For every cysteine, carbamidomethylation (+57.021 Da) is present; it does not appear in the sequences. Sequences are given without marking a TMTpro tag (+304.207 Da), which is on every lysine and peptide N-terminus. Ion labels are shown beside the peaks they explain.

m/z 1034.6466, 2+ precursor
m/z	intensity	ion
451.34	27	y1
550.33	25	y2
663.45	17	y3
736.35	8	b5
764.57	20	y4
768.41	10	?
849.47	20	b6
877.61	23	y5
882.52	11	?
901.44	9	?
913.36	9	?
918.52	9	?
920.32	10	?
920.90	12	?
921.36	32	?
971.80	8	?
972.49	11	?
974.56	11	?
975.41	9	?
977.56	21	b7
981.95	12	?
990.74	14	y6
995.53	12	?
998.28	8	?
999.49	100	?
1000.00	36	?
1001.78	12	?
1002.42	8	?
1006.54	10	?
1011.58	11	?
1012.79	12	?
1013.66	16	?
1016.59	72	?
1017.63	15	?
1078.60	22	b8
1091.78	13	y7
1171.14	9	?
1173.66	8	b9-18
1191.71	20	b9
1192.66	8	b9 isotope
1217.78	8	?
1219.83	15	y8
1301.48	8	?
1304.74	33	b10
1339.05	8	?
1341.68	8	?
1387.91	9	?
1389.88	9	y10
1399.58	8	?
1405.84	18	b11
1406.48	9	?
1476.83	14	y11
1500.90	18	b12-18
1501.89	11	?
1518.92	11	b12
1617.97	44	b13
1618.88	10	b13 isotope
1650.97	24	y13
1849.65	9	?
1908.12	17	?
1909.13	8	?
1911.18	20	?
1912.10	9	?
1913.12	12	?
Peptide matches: {"ISSSGIQTLLTLVK": "high, 99%"}
Share of listed intensity explained: 42% | Backbone bonds with an ion: 12 of 13 | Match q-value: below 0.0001 | Species: Streptomyces formicae | Residues whose order the peaks leave open: none

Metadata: Taxonomy: Streptomyces formicae. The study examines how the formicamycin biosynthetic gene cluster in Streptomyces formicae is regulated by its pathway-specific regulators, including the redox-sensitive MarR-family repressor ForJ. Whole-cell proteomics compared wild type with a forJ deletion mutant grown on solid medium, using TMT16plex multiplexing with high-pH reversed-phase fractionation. Conditions of this sample: material: whole-cell biomass; medium: SFM agar; time: 5 days growth. Proteins were subjected to digestion with trypsin. MS2 spectra: CID, acquired on Orbitrap Eclipse. Low-resolution MS/MS; allow 0.5 m/z on fragment masses.